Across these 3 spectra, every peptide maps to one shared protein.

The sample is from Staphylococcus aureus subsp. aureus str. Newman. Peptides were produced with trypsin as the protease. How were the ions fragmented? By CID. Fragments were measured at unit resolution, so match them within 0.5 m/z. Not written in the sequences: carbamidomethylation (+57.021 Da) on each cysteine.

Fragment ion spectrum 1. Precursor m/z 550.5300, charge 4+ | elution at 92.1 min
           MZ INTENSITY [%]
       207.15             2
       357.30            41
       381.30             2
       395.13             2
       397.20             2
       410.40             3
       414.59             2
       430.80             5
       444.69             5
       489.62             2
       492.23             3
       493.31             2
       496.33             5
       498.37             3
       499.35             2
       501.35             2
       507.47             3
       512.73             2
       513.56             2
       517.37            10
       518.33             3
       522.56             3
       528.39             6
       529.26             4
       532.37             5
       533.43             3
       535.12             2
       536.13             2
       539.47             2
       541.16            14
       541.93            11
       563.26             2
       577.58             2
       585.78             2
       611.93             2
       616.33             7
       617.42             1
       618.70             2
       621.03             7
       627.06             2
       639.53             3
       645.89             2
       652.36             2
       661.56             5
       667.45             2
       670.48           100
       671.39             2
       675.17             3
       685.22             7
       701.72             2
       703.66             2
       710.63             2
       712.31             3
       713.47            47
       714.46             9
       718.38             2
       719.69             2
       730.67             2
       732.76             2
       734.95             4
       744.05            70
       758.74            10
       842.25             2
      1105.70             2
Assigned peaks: 517.37 -> y5, 616.33 -> y6, 713.47 -> y7, 357.30 -> y7^2, 430.80 -> y8^2, 621.03 -> b11^2, 670.48 -> b12^2, 744.05 -> b13^2, 532.37 -> b5-NH3, 734.95 -> b13-H2O^2, 518.33 -> y5 iso1, 617.42 -> y6 iso1, 714.46 -> y7 iso1
Ranked matches:
  SFDKAKEDGFDVFPVAEAVK, probability 0.99

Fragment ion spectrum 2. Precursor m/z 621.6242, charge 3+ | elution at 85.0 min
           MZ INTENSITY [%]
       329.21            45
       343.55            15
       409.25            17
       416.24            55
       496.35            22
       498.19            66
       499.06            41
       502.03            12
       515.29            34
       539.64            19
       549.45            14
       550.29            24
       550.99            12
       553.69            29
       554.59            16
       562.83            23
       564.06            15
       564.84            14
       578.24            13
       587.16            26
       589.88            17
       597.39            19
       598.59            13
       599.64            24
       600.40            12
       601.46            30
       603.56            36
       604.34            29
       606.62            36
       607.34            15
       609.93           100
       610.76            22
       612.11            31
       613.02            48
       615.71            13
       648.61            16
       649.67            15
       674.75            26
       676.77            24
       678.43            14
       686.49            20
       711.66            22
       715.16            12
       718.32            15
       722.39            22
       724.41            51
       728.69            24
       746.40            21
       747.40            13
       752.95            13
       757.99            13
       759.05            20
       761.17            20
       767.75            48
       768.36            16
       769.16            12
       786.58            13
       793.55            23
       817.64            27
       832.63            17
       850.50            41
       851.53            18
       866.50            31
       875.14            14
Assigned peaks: 329.21 -> y3, 416.24 -> y4, 515.29 -> y5, 678.43 -> y6, 793.55 -> y7, 599.64 -> y11^2, 866.50 -> b8, 724.41 -> b13^2, 767.75 -> b14^2, 850.50 -> y8 or y16^2
Ranked matches:
  YSISNTAEFGDYVSGPR, probability 0.99

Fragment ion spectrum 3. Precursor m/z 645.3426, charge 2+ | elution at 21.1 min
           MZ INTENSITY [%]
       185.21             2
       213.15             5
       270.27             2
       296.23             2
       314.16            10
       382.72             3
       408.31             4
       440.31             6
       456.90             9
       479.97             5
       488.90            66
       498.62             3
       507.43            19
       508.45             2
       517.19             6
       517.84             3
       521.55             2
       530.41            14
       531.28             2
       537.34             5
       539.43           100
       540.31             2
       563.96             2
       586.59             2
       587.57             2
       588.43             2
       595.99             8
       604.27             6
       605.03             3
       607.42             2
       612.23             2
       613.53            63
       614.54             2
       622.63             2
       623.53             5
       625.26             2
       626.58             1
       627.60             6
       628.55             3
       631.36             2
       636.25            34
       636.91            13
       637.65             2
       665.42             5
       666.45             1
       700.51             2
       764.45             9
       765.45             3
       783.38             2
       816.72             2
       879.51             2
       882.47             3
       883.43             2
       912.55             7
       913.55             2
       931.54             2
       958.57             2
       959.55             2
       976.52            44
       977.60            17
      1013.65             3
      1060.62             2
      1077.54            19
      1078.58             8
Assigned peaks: 408.31 -> y3, 537.34 -> y4, 665.42 -> y5, 764.45 -> y6, 382.72 -> y6^2, 879.51 -> y7, 440.31 -> y7^2, 976.52 -> y8, 488.90 -> y8^2, 1077.54 -> y9, 539.43 -> y9^2, 595.99 -> y10^2, 213.15 -> b2, 314.16 -> b3, 625.26 -> b6, 882.47 -> b8, 959.55 -> y8-NH3, 530.41 -> y9-H2O^2, 607.42 -> b6-H2O, 185.21 -> a2, 636.25 -> precursor-H2O^2, 666.45 -> y5 iso1, 765.45 -> y6 iso1, 883.43 -> b8 iso1, 977.60 -> y8 iso1, 1078.58 -> y9 iso1
Ranked matches:
  VITPDVKENM[Oxidation]K, probability 0.99

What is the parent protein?
Ketol-acid reductoisomerase (NADP(+)) (ilvC, A6QIQ2).

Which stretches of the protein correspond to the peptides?
SFDKAKEDGFDVFPVAEAVK (52-71), YSISNTAEFGDYVSGPR (248-264), VITPDVKENMK (265-275).

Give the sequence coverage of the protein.
They cover 14% of the protein, 48 of its 334 residues.